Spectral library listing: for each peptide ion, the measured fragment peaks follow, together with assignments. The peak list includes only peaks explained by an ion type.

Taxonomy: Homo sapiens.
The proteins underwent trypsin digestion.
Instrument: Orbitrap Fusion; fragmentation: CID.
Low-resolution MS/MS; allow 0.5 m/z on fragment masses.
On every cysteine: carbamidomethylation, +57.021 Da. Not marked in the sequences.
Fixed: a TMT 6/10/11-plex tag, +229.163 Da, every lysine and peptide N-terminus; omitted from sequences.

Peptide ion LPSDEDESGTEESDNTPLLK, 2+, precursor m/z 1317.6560
[376.4, 154] <y1>
[489.4, 150] <y2>
[642.4, 608] <b4>
[643.4, 105] <b4 iso1>
[699.6, 999] <y4>
[700.5, 214] <y4 iso1>
[771.4, 141] <b5>
[800.5, 119] <y5>
[886.4, 934] <b6>
[887.4, 189] <b6 iso1>
[897.6, 164] <y6-17>
[914.6, 729] <y6>
[915.6, 500] <y6 iso1>
[1015.4, 272] <b7>
[1029.6, 122] <y7>
[1102.5, 145] <b8>
[1116.6, 343] <y8>
[1117.7, 158] <y8 iso1>
[1146.8, 454] <y19^2+>
[1245.7, 277] <y9>
[1246.8, 88] <y9 iso1>
[1260.5, 182] <b10>
[1308.8, 169] <prec-18^2+>
[1361.6, 91] <a11>
[1389.5, 319] <b11>
[1390.6, 160] <b11 iso1>
[1475.7, 85] <y11>
[1518.6, 260] <b12>
[1519.8, 238] <b12 iso1>
[1532.8, 118] <y12>
[1619.9, 225] <y13>
[1620.9, 136] <y13 iso1>
[1720.8, 610] <b14>
[1721.8, 330] <b14 iso1>
[1748.9, 305] <y14>
[1750.0, 367] <y14 iso1>
[1917.8, 132] <b16-18>
[1918.8, 88] <b16-18 iso1>
[1935.7, 210] <b16>
[1936.7, 106] <b16 iso1>
[1974.9, 137] <y16-18>
[1976.0, 166] <y16-18 iso1>
[1992.9, 316] <y16>
Match confidence: 0.99

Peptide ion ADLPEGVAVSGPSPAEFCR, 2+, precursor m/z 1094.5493
[398.2, 49] <b2-18>
[416.3, 999] <b2>
[417.3, 77] <b2 iso1>
[529.4, 369] <b3>
[530.4, 100] <b3 iso1>
[626.5, 51] <b4>
[755.4, 174] <b5>
[756.5, 64] <b5 iso1>
[779.4, 268] <y6>
[883.5, 57] <a7>
[911.5, 221] <b7>
[963.4, 140] <y8>
[982.6, 434] <b8>
[983.5, 105] <b8 iso1>
[1003.5, 48] <y9-17>
[1020.5, 384] <y9>
[1021.4, 97] <y9 iso1>
[1081.7, 197] <b9>
[1082.6, 55] <b9 iso1>
[1107.6, 456] <y10>
[1108.5, 127] <y10 iso1>
[1168.8, 221] <b10>
[1169.6, 134] <b10 iso1>
[1206.7, 284] <y11>
[1277.7, 367] <y12>
[1278.7, 282] <y12 iso1>
[1359.7, 61] <y13-17>
[1376.8, 182] <y13>
[1433.7, 322] <y14>
[1434.7, 247] <y14 iso1>
[1562.8, 100] <y15>
[1659.8, 464] <y16>
[1772.8, 350] <y17>
[1773.9, 399] <y17 iso1>
Match confidence: 0.99

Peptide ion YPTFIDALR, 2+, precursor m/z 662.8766
[271.2, 29] <y2-17>
[359.2, 554] <y3>
[360.3, 92] <y3 iso1>
[365.3, 302] <a1>
[393.2, 608] <b1>
[394.2, 37] <b1 iso1>
[474.3, 83] <y4>
[570.3, 32] <y5-17>
[591.4, 55] <b3>
[654.2, 233] <prec-18^2+>
[734.3, 111] <y6>
[738.5, 185] <b4>
[851.5, 42] <b5>
[932.5, 999] <y8>
[933.6, 280] <y8 iso1>
[966.5, 752] <b6>
[967.6, 181] <b6 iso1>
[1037.5, 132] <b7>
[1150.6, 104] <b8>
[1151.7, 63] <b8 iso1>
Match confidence: 0.99

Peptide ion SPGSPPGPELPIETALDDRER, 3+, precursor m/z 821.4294
[288.3, 176] <y4^2+>
[317.2, 226] <b1>
[460.4, 181] <y3>
[530.3, 93] <a4>
[540.3, 166] <b4-18>
[541.4, 67] <b4-18 iso1>
[557.4, 70] <y4-18>
[558.3, 495] <b4>
[574.8, 94] <b10^2+>
[609.4, 70] <y10^2+>
[623.3, 95] <b11^2+>
[635.9, 149] <y17^3+>
[657.8, 235] <y11^2+>
[786.0, 81] <b14-18^2+>
[815.5, 125] <prec-18^3+>
[847.1, 60] <y15-18^2+>
[904.6, 98] <y16^2+>
[906.6, 56] <b8>
[935.7, 76] <b17-18^2+>
[953.2, 397] <y17^2+>
[958.5, 65] <y8-17>
[975.5, 69] <y8>
[996.5, 80] <y18^2+>
[1007.5, 111] <a9>
[1025.2, 151] <y19^2+>
[1035.5, 274] <b9>
[1036.6, 102] <b9 iso1>
[1073.8, 999] <y20^2+>
[1144.4, 206] <b20^2+>
[1148.6, 215] <b10>
[1149.5, 138] <b10 iso1>
[1296.6, 103] <y11-18>
[1297.6, 138] <y11-17>
[1298.6, 97] <y11-17 iso1>
[1487.8, 70] <b13>
Match confidence: 0.99